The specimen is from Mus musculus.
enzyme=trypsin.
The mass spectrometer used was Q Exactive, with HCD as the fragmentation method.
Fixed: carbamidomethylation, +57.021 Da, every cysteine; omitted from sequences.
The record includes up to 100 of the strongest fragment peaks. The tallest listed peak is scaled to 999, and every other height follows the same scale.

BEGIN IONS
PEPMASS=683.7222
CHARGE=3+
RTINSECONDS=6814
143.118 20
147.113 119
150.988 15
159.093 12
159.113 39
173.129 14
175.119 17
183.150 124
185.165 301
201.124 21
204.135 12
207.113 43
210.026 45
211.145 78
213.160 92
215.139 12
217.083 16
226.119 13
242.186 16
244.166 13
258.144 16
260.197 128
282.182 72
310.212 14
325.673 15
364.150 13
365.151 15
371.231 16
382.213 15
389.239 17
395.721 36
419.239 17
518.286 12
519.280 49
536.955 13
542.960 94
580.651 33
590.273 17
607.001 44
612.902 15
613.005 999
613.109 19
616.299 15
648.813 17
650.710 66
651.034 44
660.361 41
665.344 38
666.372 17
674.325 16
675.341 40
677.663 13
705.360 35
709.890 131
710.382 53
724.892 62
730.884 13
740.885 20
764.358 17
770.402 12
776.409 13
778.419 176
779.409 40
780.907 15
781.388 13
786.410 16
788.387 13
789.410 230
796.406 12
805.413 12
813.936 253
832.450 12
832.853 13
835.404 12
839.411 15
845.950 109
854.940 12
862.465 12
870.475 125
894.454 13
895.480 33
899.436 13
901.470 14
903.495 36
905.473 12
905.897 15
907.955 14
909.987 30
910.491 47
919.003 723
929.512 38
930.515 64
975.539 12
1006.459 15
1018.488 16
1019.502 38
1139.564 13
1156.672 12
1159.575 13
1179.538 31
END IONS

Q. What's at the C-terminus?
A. Lysine, written K.

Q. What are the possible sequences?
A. VLPLAHSQRPVGLYEELK
Posterior probability: 0.99

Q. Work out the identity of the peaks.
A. 613.01 -> y16+++, 919.00 -> y16++, 185.17 -> a2, 813.94 -> y14++, 778.42 -> y13++, 709.89 -> y12++, 260.20 -> y2, 870.48 -> y15++, 183.15 -> internal LP-CO, 147.11 -> y1, 213.16 -> b2, 211.15 -> internal LP, 282.18 -> internal PLA, 910.49 -> y16-NH3++, 580.65 -> y15+++, 895.48 -> b16++, 909.99 -> y16-H2O++, 389.24 -> y3, 666.37 -> y11++, 419.24 -> internal PLAH, 371.23 -> y3-H2O, 242.19 -> y2-H2O, 310.21 -> b3, 776.41 -> y6-H2O, 518.29 -> y4, 805.41 -> y14-NH3++, 975.54 -> y17++